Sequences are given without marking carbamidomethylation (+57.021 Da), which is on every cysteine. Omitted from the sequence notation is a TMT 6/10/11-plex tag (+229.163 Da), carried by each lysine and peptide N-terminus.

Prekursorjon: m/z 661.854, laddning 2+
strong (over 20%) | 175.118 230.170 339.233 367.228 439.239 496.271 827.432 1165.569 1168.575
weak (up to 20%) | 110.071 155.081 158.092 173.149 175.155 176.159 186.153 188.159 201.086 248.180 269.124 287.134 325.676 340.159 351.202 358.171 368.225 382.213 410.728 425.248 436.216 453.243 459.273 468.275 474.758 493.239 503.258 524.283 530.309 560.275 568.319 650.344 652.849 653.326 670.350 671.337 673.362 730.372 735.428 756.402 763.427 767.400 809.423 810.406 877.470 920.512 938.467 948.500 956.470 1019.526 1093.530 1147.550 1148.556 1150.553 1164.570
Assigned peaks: {"y1": 175.118, "y5": 503.258, "y6": 560.275, "y7": 673.362, "y9": 827.432, "y10": 956.470, "b1": 367.228, "b2": 496.271, "b4": 650.344, "b5": 763.427, "b5 2+": 382.213, "b6 2+": 410.728, "b7": 877.470, "b7 2+": 439.239, "b8": 948.500, "b8 2+": 474.758, "y1-NH3": 158.092, "y2-NH3": 287.134, "y3-NH3": 358.171, "y9-H2O": 809.423, "y9-NH3": 810.406, "y10-H2O": 938.467, "a1": 339.233, "a2": 468.275, "a5": 735.428, "a8": 920.512, "p-H2O 2+": 652.849, "internal PG": 155.081, "internal AE": 201.086, "internal PGLGGA": 453.243, "immonium H": 110.071, "intact tag": 230.170}
Rank 1: HEPGLGGAAER (99%)
PTMs: only the fixed ones | Bond coverage: 8 of 10 | Organism: Mus musculus | Precursor neutral mass: 1321.693 Da | Order taken from the database: P3-G4, A9-E10

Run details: Species in the dataset: Homo sapiens and Mus musculus. The digestion used trypsin. The peptide ions were fragmented by HCD.